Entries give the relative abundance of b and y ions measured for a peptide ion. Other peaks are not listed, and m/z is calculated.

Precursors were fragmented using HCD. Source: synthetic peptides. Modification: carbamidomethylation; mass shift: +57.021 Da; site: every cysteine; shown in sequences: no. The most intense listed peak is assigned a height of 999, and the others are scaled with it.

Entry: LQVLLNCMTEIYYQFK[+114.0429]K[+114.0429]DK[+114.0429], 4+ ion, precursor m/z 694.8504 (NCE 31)
[242.150, 999] b2
[902.947, 909] y11++
[341.218, 859] b3
[731.360, 779] y8++
[787.902, 569] y9++
[618.321, 529] y3
[454.302, 509] b4
[1007.527, 470] y5
[841.460, 460] b7
[567.386, 450] b5
[376.183, 430] y2
[261.156, 390] y1
[852.423, 350] y10++
[860.458, 340] y4
[649.828, 330] y7++
[1298.649, 270] y7
[968.467, 220] y12++
[1135.585, 220] y6
[504.267, 160] y5++
[681.429, 160] b6
[1461.712, 160] y8
[972.501, 90] b8
[1048.482, 90] y13++
[1105.504, 70] y14++
[568.296, 60] y6++
[1202.591, 60] b10
[430.733, 40] y4++

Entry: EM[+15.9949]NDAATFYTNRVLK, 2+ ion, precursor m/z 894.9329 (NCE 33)
[1141.636, 999] y9
[893.520, 789] y7
[1212.674, 757] y10
[1040.589, 747] y8
[730.457, 526] y6
[1283.711, 410] y11
[277.085, 347] b2
[147.113, 263] y1
[629.409, 168] y5
[642.359, 168] y11++
[1512.781, 168] y13
[260.197, 158] y2
[1398.738, 126] y12
[506.155, 116] b4
[515.366, 116] y4
[756.894, 105] y13++
[577.192, 84] b5
[359.265, 42] y3
[391.128, 42] b3
[648.229, 42] b6

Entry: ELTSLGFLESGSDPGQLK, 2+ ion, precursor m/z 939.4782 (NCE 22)
[542.330, 999] y5
[1334.659, 989] y13
[1017.485, 639] y10
[888.442, 629] y9
[1130.569, 629] y11
[801.410, 360] y8
[1277.637, 310] y12
[1336.627, 280] b13
[818.415, 230] y16++
[748.388, 210] b7
[861.472, 170] b8
[544.298, 160] b5
[990.514, 160] b9
[767.891, 140] y15++
[1447.743, 130] y14
[260.197, 120] y2
[601.319, 120] b6
[657.357, 110] y6
[744.389, 100] y7
[1077.546, 100] b10
[724.375, 90] y14++
[1534.775, 90] y15
[147.113, 70] y1
[431.214, 70] b4
[1731.844, 70] b17
[243.134, 60] b2
[344.182, 60] b3
[1618.760, 60] b16
[445.277, 20] y4
[667.833, 20] y13++
[1134.568, 20] b11
[1635.822, 20] y16
[388.255, 10] y3
[1221.600, 10] b12

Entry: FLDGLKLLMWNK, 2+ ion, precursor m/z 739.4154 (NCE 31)
[261.156, 999] y2
[1217.671, 759] y10
[609.341, 559] b10++
[447.235, 430] y3
[932.539, 430] y7
[578.276, 390] y4
[804.444, 370] y6
[1031.596, 370] b9
[551.826, 350] y9++
[665.881, 350] y11++
[147.113, 330] y1
[900.555, 290] b8
[691.360, 280] y5
[433.208, 270] b4
[787.471, 260] b7
[1102.644, 210] y9
[376.187, 190] b3
[546.292, 140] b5
[1331.718, 100] b11
[674.387, 80] b6
[1045.623, 80] y8
[466.773, 60] y7++
[1330.755, 30] y11
[516.302, 10] b9++

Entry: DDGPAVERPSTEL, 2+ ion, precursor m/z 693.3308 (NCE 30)
[831.421, 999] y7
[930.489, 490] y8
[549.793, 350] y10++
[1001.526, 280] y9
[132.102, 260] y1
[578.304, 260] y11++
[702.378, 230] y6
[456.173, 170] b5
[231.061, 140] b2
[546.277, 130] y5
[1098.579, 130] y10
[840.385, 100] b8
[555.241, 90] b6
[1155.600, 70] y11
[1254.560, 70] b12
[288.083, 60] b3
[385.135, 50] b4

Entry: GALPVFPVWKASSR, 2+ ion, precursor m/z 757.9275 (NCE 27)
[637.356, 999] y11++
[930.516, 370] y8
[1273.705, 210] y11
[539.296, 140] y9++
[1077.584, 130] y9
[693.898, 120] y12++
[585.340, 70] b6
[242.150, 60] b3
[438.271, 50] b5
[465.761, 50] y8++
[339.203, 40] b4
[1176.652, 40] y10
[734.394, 30] y6
[420.220, 20] y4
[548.315, 20] y5
[833.463, 20] y7
[175.119, 10] y1